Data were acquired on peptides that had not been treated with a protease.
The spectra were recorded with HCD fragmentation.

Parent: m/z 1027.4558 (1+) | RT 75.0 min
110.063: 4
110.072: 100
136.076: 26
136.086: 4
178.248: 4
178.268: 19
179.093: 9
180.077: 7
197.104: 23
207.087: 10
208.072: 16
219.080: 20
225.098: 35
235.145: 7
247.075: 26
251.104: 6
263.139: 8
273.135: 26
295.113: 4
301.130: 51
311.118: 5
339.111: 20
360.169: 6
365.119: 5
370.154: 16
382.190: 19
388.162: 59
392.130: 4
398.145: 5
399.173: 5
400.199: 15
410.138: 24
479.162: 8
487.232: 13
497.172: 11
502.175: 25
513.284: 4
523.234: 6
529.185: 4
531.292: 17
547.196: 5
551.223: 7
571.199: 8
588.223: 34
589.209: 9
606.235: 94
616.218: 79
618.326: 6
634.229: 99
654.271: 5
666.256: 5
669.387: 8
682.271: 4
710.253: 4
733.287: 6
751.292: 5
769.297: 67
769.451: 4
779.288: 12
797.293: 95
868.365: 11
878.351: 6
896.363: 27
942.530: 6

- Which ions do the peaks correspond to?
  531.292 is y4 | 618.326 is y5 +S | 247.075 is b2 +DM | 410.138 is b3 +Y | 497.172 is b4 +S | 634.229 is b5 +H | 797.293 is b6 +Y | 896.363 is b7 +V | 513.284 is y4-H2O | 479.162 is b4-H2O | 616.218 is b5-H2O | 779.288 is b6-H2O | 878.351 is b7-H2O | 219.080 is a2 | 606.235 is a5 | 769.297 is a6 | 868.365 is a7 | 197.104 is SH-CO internal | 207.087 is SH-H2O internal | 225.098 is SH internal | 235.145 is YV-CO internal | 251.104 is YS internal | 263.139 is YV internal | 273.135 is HY-CO internal | 295.113 is MY internal | 301.130 is HY internal | 370.154 is YSH-H2O internal | 388.162 is YSH internal | 400.199 is HYV internal | 487.232 is SHYV internal | 551.223 is YSHY internal | 110.072 is imm H | 136.076 is imm Y

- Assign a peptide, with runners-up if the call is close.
  DMYSHYVL
Estimated confidence: near certain, 99%
Could also be: -

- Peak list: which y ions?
  y4 and y5.

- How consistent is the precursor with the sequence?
  The theoretical value, m/z 1027.4553, yields a relative error of +0.4 ppm.